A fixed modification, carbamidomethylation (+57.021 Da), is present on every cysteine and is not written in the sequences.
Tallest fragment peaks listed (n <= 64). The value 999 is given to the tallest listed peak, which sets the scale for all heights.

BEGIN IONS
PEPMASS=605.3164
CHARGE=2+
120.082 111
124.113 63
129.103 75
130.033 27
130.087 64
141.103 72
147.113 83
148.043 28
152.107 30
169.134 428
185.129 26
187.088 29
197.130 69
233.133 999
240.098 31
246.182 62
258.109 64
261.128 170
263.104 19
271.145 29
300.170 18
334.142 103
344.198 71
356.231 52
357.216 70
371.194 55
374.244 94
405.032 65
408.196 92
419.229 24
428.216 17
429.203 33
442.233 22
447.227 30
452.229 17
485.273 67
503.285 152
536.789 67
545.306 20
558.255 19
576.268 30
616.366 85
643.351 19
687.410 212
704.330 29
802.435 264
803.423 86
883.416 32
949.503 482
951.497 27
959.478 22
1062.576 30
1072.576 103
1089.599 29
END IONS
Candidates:
#1 M[+15.9949]IFDAIEQVK (almost certain, 99%)
Precursor error: +5.9 ppm
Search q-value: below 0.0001
From protein: 2,3-bisphosphoglycerate-independent phosphoglycerate mutase 1 (PGM1, O04499)
Location: 453-462
Protein's organism: Arabidopsis thaliana
Precursor neutral mass: 1208.618 Da
Order taken from the database: none
Annotated peaks: 233.13 [a2+]; 949.50 [y8+]; 802.44 [y7+]; 687.41 [y6+]; 261.13 [b2+]; 503.29 [y4+]; 120.08 [Imm-F]; 334.14 [internal-FDA]; 374.24 [y3+]; 408.20 [b3+]; 616.37 [y5+]; 147.11 [y1+]; 129.10 [y1-H2O+]; 344.20 [b3-CH4SO+]; 357.22 [y3-NH3+]; 197.13 [b2-CH4SO+]; 485.27 [y4-H2O+]; 130.09 [y1-NH3+]; 258.11 [internal-EQ]; 246.18 [y2+]; 371.19 [internal-IEQ]; 356.23 [y3-H2O+]; 429.20 [internal-DAIE]; 240.10 [internal-EQ-H2O]; 447.23 [internal-IFDA]; 1062.58 [y9+]; 185.13 [internal-AI]; 442.23 [internal-AIEQ]; 263.10 [internal-FD]; 643.35 [b6-CH4SO+]; 300.17 [y5-NH3++]

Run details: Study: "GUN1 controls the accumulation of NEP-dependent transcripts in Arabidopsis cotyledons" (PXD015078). The specimen is from Arabidopsis thaliana. Sample details: strain: Col-0; genotype: wild type; material: seedlings (cotyledons); treatment: lincomycin; time: 6 days after sowing; extract: soluble protein fraction. The digest was prepared with trypsin. Spectrometer: Q Exactive.